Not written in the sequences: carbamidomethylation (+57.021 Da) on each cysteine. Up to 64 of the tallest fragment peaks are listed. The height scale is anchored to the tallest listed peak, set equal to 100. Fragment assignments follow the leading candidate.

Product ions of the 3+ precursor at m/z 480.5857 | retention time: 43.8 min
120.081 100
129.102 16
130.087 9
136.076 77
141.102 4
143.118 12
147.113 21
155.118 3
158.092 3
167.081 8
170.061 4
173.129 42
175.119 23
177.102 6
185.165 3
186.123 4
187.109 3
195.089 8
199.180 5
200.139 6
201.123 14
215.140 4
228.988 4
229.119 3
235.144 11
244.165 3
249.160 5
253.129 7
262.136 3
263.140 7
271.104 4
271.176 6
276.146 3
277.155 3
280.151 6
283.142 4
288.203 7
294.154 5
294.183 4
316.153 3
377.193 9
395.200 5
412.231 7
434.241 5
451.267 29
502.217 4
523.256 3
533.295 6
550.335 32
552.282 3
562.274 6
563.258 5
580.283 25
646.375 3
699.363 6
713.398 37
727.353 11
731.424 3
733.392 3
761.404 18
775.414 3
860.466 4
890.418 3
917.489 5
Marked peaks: imm(F) = 120.081 | imm(Y) = 136.076 | y1-17 = 158.092 | internal VT-28 = 173.129 | y1 = 175.119 | b2 = 195.089 | internal VT = 201.123 | internal YV-28 = 235.144 | internal YL-28 = 249.160 | b5-18^2+ = 253.129 | b5^2+ = 262.136 | internal YV = 263.140 | y2-17 = 271.176 | b3-18 = 276.146 | internal YL = 277.155 | y2 = 288.203 | b3 = 294.154 | b4-18 = 377.193 | b4 = 395.200 | y3-17 = 434.241 | y3 = 451.267 | y4 = 550.335 | b6-18 = 562.274 | b6-17 = 563.258 | b6 = 580.283 | y5 = 713.398 | b7 = 727.353 | y6 = 860.466 | b8 = 890.418 | y7 = 917.489
Call: HGVTQGFYVYLR
Probability correct: 0.99
Modified residues: none | Calculated monoisotopic mass: 1438.7357 Da | Bonds covered: 10 of 11 | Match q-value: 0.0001

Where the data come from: Sample conditions: organism: Metallosphaera javensis; material: whole cells; treatment: none (host monoculture). Proteins were cut into peptides with trypsin. Fragment spectra were generated by HCD and measured on Orbitrap Exploris 480.